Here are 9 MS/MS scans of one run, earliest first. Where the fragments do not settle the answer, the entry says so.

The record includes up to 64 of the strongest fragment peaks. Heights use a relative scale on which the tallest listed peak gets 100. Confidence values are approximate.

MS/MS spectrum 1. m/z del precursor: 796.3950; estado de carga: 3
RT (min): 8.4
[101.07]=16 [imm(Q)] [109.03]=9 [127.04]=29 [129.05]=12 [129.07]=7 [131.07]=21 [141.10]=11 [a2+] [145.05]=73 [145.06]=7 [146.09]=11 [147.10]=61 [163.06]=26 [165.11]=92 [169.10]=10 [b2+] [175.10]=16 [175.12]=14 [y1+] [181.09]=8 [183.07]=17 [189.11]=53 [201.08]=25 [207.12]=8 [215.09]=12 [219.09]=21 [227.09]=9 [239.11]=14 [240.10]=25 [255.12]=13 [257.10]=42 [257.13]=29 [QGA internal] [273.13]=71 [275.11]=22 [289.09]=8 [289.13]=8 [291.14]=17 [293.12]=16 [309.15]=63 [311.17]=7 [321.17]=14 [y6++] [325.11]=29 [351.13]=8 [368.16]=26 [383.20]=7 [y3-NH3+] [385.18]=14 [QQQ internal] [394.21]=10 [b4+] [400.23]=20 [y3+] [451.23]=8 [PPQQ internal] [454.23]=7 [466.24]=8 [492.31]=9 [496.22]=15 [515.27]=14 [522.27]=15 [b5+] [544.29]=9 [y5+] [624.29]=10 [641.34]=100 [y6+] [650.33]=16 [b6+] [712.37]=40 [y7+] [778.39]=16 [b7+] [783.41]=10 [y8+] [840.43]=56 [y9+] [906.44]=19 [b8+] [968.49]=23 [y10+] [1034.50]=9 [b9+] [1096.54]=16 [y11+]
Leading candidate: APPQQQQQQQQQQGAAPGSPQR picked at isotope +1
Reliability: 99%
Alternative assignments: nothing close

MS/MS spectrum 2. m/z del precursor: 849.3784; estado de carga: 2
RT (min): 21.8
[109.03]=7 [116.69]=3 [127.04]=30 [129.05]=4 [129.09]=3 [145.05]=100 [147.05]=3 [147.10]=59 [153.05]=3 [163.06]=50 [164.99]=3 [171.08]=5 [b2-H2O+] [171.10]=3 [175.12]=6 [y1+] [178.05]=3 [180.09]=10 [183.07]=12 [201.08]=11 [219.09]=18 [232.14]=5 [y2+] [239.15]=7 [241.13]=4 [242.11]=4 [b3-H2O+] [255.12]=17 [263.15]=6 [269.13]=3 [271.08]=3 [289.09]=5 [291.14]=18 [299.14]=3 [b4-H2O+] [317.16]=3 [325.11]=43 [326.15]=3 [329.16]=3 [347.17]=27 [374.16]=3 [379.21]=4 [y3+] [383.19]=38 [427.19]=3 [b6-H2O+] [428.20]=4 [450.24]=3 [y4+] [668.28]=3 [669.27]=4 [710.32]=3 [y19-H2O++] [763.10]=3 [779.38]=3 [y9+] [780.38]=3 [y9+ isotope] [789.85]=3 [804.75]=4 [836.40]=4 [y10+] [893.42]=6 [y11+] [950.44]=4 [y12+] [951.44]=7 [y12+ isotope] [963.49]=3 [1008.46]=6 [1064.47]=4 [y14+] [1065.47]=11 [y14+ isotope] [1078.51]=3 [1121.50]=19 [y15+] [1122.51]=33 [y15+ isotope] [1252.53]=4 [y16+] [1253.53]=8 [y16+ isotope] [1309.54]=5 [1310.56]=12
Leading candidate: TSAGAGMGGGGGGGGGGTAFGR picked at isotope +1
Reliability: 90%
Alternative assignments: nothing close

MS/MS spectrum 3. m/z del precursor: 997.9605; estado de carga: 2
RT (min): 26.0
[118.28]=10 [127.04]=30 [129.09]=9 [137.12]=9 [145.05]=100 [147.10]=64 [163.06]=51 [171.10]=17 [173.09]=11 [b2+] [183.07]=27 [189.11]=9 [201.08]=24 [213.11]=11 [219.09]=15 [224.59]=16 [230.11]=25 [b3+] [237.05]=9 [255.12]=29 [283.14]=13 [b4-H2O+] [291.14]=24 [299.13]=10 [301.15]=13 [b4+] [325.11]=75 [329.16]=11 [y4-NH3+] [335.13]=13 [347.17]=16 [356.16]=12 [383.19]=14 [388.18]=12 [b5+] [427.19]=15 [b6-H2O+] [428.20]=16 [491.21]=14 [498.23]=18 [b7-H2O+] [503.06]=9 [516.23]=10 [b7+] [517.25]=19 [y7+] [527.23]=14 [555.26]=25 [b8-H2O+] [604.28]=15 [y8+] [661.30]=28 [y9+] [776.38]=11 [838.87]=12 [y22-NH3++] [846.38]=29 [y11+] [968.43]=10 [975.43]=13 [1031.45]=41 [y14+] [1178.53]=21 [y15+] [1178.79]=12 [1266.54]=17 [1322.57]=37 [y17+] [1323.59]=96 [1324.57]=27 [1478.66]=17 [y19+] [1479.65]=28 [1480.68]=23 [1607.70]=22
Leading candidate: TAGASGAGVGSFGGAGQGSGGGGGGR picked at isotope +1
Reliability: 90%
Alternative assignments: nothing close

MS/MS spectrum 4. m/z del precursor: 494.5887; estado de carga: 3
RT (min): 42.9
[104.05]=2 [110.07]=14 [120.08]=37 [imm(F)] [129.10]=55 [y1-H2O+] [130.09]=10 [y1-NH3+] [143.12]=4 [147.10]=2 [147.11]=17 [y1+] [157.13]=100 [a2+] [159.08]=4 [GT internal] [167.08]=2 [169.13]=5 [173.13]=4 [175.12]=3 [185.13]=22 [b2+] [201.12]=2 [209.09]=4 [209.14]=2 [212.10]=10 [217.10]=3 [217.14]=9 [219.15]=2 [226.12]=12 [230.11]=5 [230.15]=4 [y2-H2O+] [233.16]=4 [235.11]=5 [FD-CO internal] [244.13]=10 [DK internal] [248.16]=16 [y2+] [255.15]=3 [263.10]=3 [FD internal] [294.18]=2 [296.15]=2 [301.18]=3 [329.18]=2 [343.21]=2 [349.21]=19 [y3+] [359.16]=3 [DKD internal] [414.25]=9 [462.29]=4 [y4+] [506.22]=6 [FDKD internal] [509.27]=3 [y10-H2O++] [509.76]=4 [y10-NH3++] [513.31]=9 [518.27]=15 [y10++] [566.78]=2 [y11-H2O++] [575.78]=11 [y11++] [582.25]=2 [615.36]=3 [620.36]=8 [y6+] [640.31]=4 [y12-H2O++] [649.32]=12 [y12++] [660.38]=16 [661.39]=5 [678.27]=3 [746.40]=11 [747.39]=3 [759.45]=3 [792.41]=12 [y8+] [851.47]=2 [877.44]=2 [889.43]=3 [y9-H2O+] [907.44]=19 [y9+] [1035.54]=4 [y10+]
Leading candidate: ALFDKDGDGTITTK
Reliability: 99%
Alternative assignments: nothing close

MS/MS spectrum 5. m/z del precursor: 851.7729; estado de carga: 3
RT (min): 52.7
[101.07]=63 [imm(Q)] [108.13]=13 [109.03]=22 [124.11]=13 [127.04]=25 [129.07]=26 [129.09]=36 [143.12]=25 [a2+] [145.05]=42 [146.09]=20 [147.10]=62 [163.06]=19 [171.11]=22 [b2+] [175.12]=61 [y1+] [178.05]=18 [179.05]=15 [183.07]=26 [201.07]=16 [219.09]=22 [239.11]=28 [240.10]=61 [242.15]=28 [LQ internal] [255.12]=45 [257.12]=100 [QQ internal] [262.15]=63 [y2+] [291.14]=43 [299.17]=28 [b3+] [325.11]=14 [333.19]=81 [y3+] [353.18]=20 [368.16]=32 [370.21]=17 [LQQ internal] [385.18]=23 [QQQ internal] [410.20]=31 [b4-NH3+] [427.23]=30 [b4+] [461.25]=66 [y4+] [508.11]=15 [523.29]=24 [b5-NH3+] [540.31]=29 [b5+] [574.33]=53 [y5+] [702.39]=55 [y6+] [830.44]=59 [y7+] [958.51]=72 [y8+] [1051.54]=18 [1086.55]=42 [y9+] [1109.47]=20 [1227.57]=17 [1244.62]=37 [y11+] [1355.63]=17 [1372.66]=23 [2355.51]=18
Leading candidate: GLQQLQQQQQQSAQQQQLQASR picked at isotope +1
Reliability: 98%
Alternative assignments: nothing close

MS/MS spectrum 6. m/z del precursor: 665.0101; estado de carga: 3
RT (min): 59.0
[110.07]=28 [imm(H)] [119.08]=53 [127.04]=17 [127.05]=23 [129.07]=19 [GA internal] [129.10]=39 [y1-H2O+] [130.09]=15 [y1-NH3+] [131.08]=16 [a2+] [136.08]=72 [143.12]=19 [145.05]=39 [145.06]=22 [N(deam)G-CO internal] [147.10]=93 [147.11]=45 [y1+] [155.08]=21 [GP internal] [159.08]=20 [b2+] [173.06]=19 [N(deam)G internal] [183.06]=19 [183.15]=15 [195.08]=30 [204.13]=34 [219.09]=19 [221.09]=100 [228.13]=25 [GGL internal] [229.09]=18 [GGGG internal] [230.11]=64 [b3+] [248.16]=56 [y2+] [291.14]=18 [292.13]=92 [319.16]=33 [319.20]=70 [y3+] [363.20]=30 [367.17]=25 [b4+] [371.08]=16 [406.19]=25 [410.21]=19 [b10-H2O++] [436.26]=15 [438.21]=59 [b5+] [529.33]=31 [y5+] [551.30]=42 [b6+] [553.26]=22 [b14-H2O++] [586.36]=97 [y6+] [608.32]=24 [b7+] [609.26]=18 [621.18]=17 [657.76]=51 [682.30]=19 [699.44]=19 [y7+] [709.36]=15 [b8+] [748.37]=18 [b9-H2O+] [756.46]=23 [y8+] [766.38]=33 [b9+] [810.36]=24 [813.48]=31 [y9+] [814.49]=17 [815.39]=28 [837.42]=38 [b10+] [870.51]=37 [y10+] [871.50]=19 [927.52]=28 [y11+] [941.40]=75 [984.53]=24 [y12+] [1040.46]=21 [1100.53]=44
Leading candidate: SAAHALGTGAN(deam)GGGGGGLGPIATK
Reliability: 90%
Alternative assignments: nothing close

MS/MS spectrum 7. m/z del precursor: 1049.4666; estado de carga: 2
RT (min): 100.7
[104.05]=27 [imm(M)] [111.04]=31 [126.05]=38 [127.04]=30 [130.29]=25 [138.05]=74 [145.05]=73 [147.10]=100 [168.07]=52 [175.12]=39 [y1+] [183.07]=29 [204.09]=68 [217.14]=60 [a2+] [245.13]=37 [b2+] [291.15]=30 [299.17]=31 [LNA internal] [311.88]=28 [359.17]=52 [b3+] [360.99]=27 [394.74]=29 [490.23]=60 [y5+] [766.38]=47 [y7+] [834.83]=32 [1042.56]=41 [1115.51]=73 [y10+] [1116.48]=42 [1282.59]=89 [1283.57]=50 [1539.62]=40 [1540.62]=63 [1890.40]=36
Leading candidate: MLNAQC(cam)TYGYEYLGNSGR picked at isotope +1
Reliability: 90%
Alternative assignments: nothing close

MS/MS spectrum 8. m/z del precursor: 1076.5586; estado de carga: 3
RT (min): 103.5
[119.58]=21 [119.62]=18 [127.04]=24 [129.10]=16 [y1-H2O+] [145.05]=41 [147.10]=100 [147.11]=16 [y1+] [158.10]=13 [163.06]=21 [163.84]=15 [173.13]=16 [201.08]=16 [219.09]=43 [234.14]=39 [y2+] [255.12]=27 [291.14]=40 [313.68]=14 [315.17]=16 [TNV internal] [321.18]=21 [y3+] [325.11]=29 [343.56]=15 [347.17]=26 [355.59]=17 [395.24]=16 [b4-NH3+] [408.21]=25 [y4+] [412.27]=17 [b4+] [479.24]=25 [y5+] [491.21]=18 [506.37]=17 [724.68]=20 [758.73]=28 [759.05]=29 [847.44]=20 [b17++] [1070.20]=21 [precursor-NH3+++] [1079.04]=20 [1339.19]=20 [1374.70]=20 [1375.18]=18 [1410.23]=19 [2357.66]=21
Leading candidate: AALRPAGASTNVDEALRPQEATAAATAAAASSSK picked at isotope +2
Reliability: 55%
Alternative assignments: nothing close

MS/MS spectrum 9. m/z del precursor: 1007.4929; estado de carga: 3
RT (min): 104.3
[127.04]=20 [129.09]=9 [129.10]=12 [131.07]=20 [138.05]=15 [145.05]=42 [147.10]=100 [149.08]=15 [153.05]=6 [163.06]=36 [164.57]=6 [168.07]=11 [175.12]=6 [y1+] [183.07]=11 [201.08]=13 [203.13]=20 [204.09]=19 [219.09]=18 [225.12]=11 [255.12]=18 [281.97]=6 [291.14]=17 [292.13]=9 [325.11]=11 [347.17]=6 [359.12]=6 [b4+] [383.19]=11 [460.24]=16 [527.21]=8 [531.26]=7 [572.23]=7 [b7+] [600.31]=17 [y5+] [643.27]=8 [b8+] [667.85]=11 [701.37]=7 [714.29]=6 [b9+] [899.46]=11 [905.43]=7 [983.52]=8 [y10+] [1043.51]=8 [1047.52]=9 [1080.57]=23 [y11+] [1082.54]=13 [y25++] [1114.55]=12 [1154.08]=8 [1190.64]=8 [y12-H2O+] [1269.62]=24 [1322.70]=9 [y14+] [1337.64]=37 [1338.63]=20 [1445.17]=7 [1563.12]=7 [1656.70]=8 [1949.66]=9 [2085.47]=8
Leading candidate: DGDAAAAAAAAAAAGGDEGGGVGGKPAAGALPEAQR picked at isotope +1
Reliability: 90%
Alternative assignments: nothing close

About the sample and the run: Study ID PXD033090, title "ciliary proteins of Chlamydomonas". The sample originates from Chlamydomonas reinhardtii. Conditions of this sample: strain: 21gr (CC-1690, mt+); genotype: wild type; material: cilia. The sample was digested using trypsin. Fragment spectra were generated by HCD and measured on Q Exactive HF.